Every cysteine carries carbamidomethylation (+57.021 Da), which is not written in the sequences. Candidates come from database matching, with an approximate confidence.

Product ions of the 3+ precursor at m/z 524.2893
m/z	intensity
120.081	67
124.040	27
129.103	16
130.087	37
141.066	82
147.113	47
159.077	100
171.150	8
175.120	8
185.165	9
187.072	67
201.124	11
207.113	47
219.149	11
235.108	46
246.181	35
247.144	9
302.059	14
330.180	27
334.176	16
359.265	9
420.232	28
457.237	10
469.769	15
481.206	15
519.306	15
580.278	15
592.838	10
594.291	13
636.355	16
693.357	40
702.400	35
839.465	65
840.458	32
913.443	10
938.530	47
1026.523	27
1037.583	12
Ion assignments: y1 = 147.11 | y2 = 246.18 | y3 = 359.27 | y6 = 702.40 | y7 = 839.47 | y7^2 = 420.23 | y8 = 938.53 | y8^2 = 469.77 | y9^2 = 519.31 | y10^2 = 592.84 | y11^2 = 636.36 | b2 = 187.07 | y1-H2O = 129.10 | y1-NH3 = 130.09 | a2 = 159.08 | int LS = 201.12 | int SF-CO = 207.11 | int FV-CO = 219.15 | int SF = 235.11 | int FV = 247.14 | int SFV = 334.18 | int VHDE = 481.21 | immonium F = 120.08
Likeliest peptide: GELSFVVHDEVLVK
How sure: 99%
Theoretical neutral mass: 1569.8403 Da
Precursor mass error: +3.7 ppm
Share of listed intensity explained: 70%
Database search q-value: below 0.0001
From protein: Large ribosomal subunit protein uL6 (rplF, Q57CS3)
Species: Brucella abortus
Stretches of unproven order: G1-E2, D9-V11

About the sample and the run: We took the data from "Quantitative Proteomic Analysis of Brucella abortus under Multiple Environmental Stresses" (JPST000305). Taxon: Brucella abortus. Conditions of this sample: strain: 104-M; material: cells. Enzyme: trypsin. Instrument = Q Exactive.